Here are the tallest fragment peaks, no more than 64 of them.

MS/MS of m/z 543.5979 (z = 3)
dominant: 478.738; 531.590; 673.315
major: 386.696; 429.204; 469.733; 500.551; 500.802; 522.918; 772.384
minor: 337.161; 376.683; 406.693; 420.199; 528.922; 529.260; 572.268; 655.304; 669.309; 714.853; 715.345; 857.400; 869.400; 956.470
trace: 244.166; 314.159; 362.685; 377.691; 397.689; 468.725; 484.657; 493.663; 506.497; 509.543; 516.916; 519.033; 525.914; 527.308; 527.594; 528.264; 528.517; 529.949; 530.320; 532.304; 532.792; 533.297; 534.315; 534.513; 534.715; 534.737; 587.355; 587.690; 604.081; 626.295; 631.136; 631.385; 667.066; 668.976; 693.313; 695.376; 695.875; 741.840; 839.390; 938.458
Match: KAEDGATPSPSNETPK 0.90
Elemental formula: C67H109N19O28 | Monoisotopic mass: 1627.7689 Da | Mass error: +1.8 ppm | Intensity explained: 58% | Cleavages seen: 5 of 15 | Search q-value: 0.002 | Source protein: Myristoylated alanine-rich C-kinase substrate (MARCKS, P29966) | Position in protein: 137-152 | Protein's organism: Homo sapiens | Neutral mass: 1627.772 Da | Stretches of unproven order: K1-A6, P8-S9, P10-T14
Peak annotations: 244.17 y2; 337.16 b7^2; 376.68 b8-H2O^2; 377.69 y7-H2O^2; 386.70 y7^2; 420.20 b9-H2O^2; 429.20 b9^2; 468.73 b10-H2O^2; 469.73 y9-H2O^2; 478.74 y9^2; 529.26 y10^2; 572.27 b6; 655.30 b7-H2O; 673.32 b7; 693.31 b14^2; 741.84 b15^2; 772.38 y7; 839.39 b9-H2O; 857.40 b9; 938.46 y9-H2O; 956.47 y9

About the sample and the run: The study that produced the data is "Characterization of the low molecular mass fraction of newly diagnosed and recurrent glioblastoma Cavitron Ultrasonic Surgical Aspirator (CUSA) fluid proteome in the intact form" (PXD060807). organism=Homo sapiens. Experimental condition: material: CUSA fluid from tumor core; clinical group: newly diagnosed glioblastoma; extract: <10 kDa filtrate, intact peptides (FASP); pooling: pooled across patients. The spectra come from peptides that were not subjected to protease digestion. The instrument used was LTQ Orbitrap Elite.